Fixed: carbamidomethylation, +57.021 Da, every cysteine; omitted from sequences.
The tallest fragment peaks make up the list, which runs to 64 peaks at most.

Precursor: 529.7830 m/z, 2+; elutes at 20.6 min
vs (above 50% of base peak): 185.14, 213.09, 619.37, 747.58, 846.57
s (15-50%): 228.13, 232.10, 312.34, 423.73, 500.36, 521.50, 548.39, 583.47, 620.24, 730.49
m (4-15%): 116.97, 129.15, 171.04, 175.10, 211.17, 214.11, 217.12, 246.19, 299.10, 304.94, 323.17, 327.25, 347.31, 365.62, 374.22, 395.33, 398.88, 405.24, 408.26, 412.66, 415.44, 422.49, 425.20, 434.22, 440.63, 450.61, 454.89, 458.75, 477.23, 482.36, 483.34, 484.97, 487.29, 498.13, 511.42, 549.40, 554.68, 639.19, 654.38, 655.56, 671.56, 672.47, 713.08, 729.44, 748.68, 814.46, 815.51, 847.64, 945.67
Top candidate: IVVQANSDGR
Match probability: 99%
Also possible: none close
Modifications: none
Formula: C43H75N15O16
Theoretical neutral mass: 1057.5516 Da
Precursor error: -0.2 ppm
Matched intensity: 64%
Backbone bonds with an ion: 9 of 9
Stretches of unproven order: none
Peak annotations: 175.10 (y1), 185.14 (a2), 213.09 (b2), 232.10 (y2), 312.34 (b3), 347.31 (y3), 374.22 (y7++), 422.49 (b4-H2O), 423.73 (y8++), 434.22 (y4), 511.42 (b5), 548.39 (y5), 549.40 (y5 isotope), 619.37 (y6), 620.24 (y6 isotope), 729.44 (y7-H2O), 730.49 (y7-NH3), 747.58 (y7), 748.68 (y7 isotope), 846.57 (y8), 847.64 (y8 isotope), 945.67 (y9)

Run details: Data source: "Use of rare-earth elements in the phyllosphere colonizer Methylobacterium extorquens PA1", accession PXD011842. Sampled organism(s): Methylorubrum extorquens PA1. Experimental condition: strain: PA1; material: bacterial cells. Enzymatic digestion was performed using trypsin. The mass spectrometer used was Orbitrap Fusion, with HCD as the fragmentation method. The fragment scans are low resolution (about ±0.5 m/z).